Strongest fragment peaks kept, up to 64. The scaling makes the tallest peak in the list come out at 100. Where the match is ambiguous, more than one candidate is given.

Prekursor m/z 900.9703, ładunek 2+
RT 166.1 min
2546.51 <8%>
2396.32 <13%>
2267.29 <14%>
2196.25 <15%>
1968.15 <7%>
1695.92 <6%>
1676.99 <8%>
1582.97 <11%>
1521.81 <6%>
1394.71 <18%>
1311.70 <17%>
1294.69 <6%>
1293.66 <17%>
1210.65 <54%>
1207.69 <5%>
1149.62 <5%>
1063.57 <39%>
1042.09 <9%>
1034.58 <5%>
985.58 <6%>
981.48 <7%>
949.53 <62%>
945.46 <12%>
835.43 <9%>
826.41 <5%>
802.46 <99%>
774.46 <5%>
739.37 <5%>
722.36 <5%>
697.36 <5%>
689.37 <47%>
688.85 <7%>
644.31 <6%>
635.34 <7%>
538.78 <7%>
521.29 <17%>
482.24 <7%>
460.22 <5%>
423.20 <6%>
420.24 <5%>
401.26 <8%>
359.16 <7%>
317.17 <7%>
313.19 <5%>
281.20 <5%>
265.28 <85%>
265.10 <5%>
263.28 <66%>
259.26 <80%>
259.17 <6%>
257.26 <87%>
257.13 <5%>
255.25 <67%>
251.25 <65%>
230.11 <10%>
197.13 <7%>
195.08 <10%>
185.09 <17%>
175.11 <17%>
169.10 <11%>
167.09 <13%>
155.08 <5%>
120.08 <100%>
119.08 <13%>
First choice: (tmtpro)-DTPALFNFTTQEL (prob. 99%)
Elemental formula: C76[13C]7H126N16[15N]2O26
Error: -0.3 ppm
Explained intensity: 38%
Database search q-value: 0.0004
Neutral mass: 1799.926 Da
Peptide ends: one end was not made by the enzyme
Residues the ladder does not order: P3-A4, T10-L13
Ion assignments:
420.24  b1
521.29  b2
689.37  b4
802.46  b5
949.53  b6
1063.57  b7
1210.65  b8
1311.70  b9
981.48  y8-H2O
1293.66  b9-H2O
1394.71  b10-H2O
774.46  a5
359.16  internal-TQE
120.08  F immonium

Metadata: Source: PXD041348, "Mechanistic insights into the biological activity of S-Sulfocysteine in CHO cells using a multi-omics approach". The sample is from Cricetulus griseus. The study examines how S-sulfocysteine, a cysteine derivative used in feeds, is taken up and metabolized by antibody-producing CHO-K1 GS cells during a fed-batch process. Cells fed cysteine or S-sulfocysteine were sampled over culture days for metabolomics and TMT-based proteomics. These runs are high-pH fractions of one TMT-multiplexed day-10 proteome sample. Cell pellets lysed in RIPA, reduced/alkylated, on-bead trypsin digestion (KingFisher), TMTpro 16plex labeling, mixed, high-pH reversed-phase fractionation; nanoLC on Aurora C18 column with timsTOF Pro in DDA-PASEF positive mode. Recorded for this sample: run type: fraction series; strain: CHO-K1 GS; material: cells; extract: tryptic peptides, high pH reversed-phase fraction; fraction: fraction 3. Cleavage enzyme: trypsin. Mass spectrometer used: timsTOF Pro.